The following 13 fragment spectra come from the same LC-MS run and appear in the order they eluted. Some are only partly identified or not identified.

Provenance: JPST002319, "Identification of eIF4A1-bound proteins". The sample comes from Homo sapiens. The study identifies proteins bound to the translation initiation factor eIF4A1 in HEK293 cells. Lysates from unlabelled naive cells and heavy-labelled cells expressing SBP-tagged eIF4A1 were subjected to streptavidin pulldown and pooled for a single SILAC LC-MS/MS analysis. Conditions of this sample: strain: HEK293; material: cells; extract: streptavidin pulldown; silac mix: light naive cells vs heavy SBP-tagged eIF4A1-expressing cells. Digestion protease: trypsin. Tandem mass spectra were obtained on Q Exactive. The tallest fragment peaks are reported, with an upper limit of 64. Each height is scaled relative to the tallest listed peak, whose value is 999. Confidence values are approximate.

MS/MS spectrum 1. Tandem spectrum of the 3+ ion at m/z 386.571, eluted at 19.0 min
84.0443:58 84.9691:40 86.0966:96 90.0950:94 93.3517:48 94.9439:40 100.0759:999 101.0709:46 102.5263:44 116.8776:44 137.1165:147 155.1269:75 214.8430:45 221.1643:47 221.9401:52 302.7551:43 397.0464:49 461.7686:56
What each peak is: y1 +K(+8) 155.13, y1-H2O 137.12, Imm-L/I 86.10
ID: VVAGVANALAHK(+8)
Match confidence: tentative, 40%

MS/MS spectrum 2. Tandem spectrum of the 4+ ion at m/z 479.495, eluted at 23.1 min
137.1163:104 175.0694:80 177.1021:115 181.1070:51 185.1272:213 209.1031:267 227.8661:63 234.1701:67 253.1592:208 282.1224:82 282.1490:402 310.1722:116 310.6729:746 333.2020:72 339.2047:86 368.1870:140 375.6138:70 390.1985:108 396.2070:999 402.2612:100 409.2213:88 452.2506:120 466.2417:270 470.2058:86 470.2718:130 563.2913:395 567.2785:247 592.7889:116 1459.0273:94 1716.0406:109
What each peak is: y1 +R(+10) 185.13, y3 +SH 409.22, y4 +G 466.24, y5 +P 563.29, y5 2+ 282.15, b2 +HA 209.10, b5 +SSS 470.21, b12 2+ 592.79, a2 181.11, int. PK(+8)PA 402.26
ID: HASSSPESPK(+8)PAPAPGSHR(+10)
Match confidence: good, 90%
Share of listed intensity explained: 35%
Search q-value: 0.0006
Organism: Homo sapiens

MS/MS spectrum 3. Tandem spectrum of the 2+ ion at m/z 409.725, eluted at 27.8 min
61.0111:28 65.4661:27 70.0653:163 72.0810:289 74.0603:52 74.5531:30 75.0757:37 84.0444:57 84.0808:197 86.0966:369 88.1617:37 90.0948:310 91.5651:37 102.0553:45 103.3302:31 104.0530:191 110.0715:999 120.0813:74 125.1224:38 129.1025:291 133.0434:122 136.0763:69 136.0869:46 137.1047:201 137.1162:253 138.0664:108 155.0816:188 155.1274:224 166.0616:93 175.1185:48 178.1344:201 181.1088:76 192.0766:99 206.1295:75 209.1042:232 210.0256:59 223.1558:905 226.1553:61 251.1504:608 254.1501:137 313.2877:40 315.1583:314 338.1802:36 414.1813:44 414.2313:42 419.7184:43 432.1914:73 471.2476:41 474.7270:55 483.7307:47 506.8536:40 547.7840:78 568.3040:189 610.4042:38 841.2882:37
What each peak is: y1 +K(+8) 155.13, y2 +C(cam) 315.16, y3 +V 414.23, y4 +G 471.25, y5 +P 568.30, b2 +HL 251.15, y1-H2O 137.12, a2 223.16, int. PG 155.08, int. PGV 254.15, int. PGVC(cam) 414.18, Imm-P 70.07, Imm-V 72.08, Imm-L/I 86.10, Imm-H 110.07, Imm-C(cam) 133.04
ID: HLPGVC(cam)K(+8)
Match confidence: firm, 99%
Share of listed intensity explained: 59%
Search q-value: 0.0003
Organism: Homo sapiens

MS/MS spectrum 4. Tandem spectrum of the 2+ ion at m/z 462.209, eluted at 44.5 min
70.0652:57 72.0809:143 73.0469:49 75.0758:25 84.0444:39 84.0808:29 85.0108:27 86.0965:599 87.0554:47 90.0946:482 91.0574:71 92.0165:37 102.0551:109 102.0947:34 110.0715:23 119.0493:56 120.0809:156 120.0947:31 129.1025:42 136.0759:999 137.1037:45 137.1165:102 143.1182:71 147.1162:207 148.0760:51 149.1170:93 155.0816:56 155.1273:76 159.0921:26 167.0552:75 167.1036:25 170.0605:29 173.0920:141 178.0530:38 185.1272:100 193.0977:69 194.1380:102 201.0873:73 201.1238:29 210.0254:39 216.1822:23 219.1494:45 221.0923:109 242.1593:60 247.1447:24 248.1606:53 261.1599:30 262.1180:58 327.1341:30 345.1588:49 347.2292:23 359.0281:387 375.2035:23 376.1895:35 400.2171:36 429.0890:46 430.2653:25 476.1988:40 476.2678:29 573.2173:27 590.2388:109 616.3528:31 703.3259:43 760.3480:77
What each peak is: y1 +R(+10) 185.13, y2 +C(cam) 345.16, y3 +M 476.20, y4 +N 590.24, y5 +L 703.33, y6 +G 760.35, b2 +YG 221.09, y4-NH3 573.22, a2 193.10, Imm-L/I 86.10, Imm-N 87.06, Imm-Y 136.08
ID: YGLNMC(cam)R(+10)
Match confidence: good, 95%
Share of listed intensity explained: 38%
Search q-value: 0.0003
Organism: Homo sapiens

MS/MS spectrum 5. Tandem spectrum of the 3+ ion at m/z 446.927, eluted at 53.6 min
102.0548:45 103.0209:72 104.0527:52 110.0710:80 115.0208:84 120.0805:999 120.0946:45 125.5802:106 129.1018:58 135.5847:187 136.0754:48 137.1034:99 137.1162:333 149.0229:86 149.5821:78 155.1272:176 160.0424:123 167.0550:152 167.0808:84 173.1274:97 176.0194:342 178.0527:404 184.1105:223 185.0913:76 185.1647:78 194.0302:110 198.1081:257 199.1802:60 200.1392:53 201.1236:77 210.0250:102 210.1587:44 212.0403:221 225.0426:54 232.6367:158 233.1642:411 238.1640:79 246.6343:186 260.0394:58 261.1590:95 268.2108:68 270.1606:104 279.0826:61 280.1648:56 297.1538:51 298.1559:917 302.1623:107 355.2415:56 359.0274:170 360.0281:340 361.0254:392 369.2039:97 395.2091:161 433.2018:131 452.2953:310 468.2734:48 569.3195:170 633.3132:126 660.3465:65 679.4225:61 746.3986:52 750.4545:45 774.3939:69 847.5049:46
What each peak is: y1 +K(+8) 155.13, y2 +L 268.21, y3 +S 355.24, y4 +P 452.30, y6 +NL 679.42, y7 +A 750.45, y8 +P 847.50, b2 +R(+10)M 298.16, b2 2+ 149.58, b3 +P 395.21, b3 2+ 198.11, b4 2+ +P 246.63, b6 +PA 660.35, b7 +N 774.39, y1-H2O 137.12, a2 270.16, a7 746.40, Imm-M 104.05
ID: R(+10)MPPPANLPSLK(+8)
Match confidence: firm, 99%
Share of listed intensity explained: 31%
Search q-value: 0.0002

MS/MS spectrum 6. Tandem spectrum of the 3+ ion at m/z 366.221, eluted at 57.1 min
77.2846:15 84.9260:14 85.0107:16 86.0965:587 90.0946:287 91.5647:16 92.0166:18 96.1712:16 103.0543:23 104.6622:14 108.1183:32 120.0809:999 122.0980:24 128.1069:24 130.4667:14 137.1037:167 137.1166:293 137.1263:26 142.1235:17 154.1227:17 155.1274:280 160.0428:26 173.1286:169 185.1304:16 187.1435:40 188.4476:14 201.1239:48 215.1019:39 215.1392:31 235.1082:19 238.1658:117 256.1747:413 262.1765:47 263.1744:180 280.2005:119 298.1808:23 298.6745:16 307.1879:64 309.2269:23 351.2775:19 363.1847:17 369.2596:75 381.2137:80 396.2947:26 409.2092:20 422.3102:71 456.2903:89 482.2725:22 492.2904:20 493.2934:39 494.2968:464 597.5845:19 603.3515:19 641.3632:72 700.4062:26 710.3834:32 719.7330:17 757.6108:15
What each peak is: y1 +K(+8) 155.13, y2 +T 256.17, y3 +I 369.26, y3 2+ 185.13, y4 +S 456.29, y5 +F 603.35, y8 2+ +R(+10)VD 492.29, b2 +IR(+10) 280.20, b4 +VD 494.30, b5 +F 641.36, y1-H2O 137.12, y2-H2O 238.17, b2-NH3 263.17, b6-H2O 710.38, a3 351.28, int. SI-CO 173.13, int. IT-CO 187.14, int. SI 201.12, int. VD 215.10, int. IT 215.14, int. FS 235.11, int. R(+10)VD 381.21, Imm-L/I 86.10, Imm-F 120.08
ID: IR(+10)VDFSITK(+8)
Match confidence: firm, 99%
Share of listed intensity explained: 77%
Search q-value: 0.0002
Organism: Homo sapiens

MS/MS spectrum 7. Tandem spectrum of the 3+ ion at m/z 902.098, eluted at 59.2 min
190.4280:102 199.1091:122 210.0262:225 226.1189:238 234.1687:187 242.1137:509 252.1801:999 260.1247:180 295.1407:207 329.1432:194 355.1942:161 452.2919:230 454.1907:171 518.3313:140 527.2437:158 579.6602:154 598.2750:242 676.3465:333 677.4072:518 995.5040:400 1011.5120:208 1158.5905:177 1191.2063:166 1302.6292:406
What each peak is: y2 +PK(+8) 252.18, y4 +SL 452.29, y6 +PQ 677.41, y9 +GC(cam)T 995.50, y10 +Y 1158.59, y12 +GS 1302.63, b3 +TAS 260.12, y2-H2O 234.17, b3-H2O 242.11, b4-H2O 355.19, int. TP 199.11, int. PQ 226.12
ID: TASISSSPSEGTPTVGSYGC(cam)TPQSLPK(+8)
Match confidence: good, 90%
Share of listed intensity explained: 64%
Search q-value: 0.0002
Organism: Homo sapiens

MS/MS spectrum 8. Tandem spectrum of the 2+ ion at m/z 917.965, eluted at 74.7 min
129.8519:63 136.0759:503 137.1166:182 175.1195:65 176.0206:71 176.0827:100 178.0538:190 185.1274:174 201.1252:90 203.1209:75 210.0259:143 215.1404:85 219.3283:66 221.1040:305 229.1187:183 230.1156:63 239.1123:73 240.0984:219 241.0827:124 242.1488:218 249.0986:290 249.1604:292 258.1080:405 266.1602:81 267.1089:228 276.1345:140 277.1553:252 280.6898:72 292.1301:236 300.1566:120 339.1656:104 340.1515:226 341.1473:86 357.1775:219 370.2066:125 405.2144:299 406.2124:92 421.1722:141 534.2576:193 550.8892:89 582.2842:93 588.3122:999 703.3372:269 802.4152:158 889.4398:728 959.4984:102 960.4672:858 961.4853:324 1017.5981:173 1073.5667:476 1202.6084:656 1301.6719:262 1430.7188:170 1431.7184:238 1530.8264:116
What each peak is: y1 +R(+10) 185.13, y2 +G 242.15, y3 +Q 370.21, y5 +AF 588.31, y6 +D 703.34, y7 +V 802.42, y8 +S 889.44, y9 +A 960.47, y10 +I 1073.57, y11 +E 1202.61, y12 +V 1301.67, y13 +E 1430.72, b2 +LY 277.16, b3 +Q 405.21, b4 +E 534.26, a2 249.16, int. EV-CO 201.13, int. EV 229.12, int. QE-CO 230.12, int. QE-H2O 240.10, int. QE 258.11, int. FQ 276.13, int. YQ 292.13, int. QEV-H2O 339.17, int. QEV 357.18, int. YQE 421.17, Imm-Y 136.08, y13 iso1 1431.72
ID: LYQEVEIASVDAFQGR(+10)
Match confidence: firm, 99%
Share of listed intensity explained: 70%
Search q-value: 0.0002
Organism: Homo sapiens

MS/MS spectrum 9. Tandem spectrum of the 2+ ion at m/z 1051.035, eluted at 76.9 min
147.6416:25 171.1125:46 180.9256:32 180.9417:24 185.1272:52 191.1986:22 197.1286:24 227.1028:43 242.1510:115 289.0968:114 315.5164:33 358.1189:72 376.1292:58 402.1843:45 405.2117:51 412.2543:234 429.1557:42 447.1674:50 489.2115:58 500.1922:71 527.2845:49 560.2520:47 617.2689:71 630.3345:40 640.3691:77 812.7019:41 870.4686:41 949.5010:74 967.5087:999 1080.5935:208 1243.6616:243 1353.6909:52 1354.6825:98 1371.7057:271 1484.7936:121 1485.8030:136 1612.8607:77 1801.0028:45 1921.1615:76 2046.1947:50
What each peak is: y1 +R(+10) 185.13, y3 +QV 412.25, y4 +D 527.28, y5 +L 640.37, y7 +TE 870.47, y8 +P 967.51, y9 +I 1080.59, y10 +Y 1243.66, y11 +Q 1371.71, y12 +I 1484.79, y14 +GA 1612.86, b2 +VA 171.11, b3 +A 242.15, b5 +SC(cam) 489.21, b7 +GA 617.27, y8-H2O 949.50, y11-H2O 1353.69, y11-NH3 1354.68, int. C(cam)GA 289.10, int. ASC(cam)G 376.13, int. IQY 405.21, y12 iso1 1485.80
ID: VAASC(cam)GAIQYIPTELDQVR(+10)
Match confidence: firm, 99%
Share of listed intensity explained: 81%
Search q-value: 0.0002
Organism: Homo sapiens

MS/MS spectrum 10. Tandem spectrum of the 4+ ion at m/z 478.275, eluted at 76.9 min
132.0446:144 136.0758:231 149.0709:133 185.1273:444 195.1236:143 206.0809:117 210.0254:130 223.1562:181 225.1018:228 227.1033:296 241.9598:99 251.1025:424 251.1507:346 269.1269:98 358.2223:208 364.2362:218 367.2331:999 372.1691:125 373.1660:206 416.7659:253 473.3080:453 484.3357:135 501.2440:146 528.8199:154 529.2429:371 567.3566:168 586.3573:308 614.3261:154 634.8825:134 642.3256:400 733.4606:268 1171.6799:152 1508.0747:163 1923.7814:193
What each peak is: y1 +R(+10) 185.13, y6 733.46, y6 2+ 367.23, y7 2+ +V 416.77, y8 2+ +I 473.31, y10 2+ +PE 586.36, y11 2+ +P 634.88, b4 529.24, b5 +L 642.33, y9-H2O 2+ 528.82, a2 251.10, a4 501.24, a5 614.33, int. LH-CO 223.16, int. PE 227.10, int. LH 251.15, int. LHL 364.24, Imm-Y 136.08
ID: DYLHLPPEIVPATLR(+10)R(+10)
Match confidence: good, 90%
Share of listed intensity explained: 70%
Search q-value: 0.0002
Organism: Homo sapiens

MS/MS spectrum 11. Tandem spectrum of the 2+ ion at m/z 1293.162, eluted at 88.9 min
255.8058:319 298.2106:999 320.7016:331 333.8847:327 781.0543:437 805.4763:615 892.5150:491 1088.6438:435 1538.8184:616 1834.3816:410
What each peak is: y2 +LR(+10) 298.21, y7 805.48, y8 +S 892.52, y10 +PV 1088.64
ID: IDTTSSASWVAGSFSPVSPPVVDLR(+10)
Match confidence: tentative, 60%

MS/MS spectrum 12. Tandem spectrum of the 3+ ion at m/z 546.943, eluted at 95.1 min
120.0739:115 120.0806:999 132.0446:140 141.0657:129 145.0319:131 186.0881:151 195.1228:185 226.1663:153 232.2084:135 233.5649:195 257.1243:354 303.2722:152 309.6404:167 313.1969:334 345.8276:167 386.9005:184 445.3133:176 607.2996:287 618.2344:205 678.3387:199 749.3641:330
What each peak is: y2 +AK(+8) 226.17, y3 +S 313.20, y5 +MY 607.30, y6 +A 678.34, y7 +A 749.36, b2 +NA 186.09, b3 +A 257.12, Imm-F 120.08
ID: NAAMLLEFAAMYSAK(+8)
Match confidence: firm, 99%
Share of listed intensity explained: 57%
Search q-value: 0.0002
Organism: Homo sapiens

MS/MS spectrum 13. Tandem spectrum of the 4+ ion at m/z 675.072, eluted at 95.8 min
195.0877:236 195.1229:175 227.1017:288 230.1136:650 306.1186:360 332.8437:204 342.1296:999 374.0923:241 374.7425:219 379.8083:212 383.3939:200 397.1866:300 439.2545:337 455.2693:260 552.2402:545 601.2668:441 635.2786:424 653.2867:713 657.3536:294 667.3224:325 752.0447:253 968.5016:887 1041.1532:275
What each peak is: y3 +HFK(+8) 439.25, y5 +FA 657.35, y8 +PDV 968.50, y11 2+ +AMY 667.32, b2 +HG 195.09, b5 +EEV 552.24, b6 +T 653.29, b3-H2O 306.12, b6-H2O 635.28, int. PE 227.10, int. SAA 230.11, int. PED 342.13
ID: HGEEVTPEDVLSAAMYPDVFAHFK(+8)
Match confidence: good, 90%
Share of listed intensity explained: 69%
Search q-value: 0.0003
Organism: Homo sapiens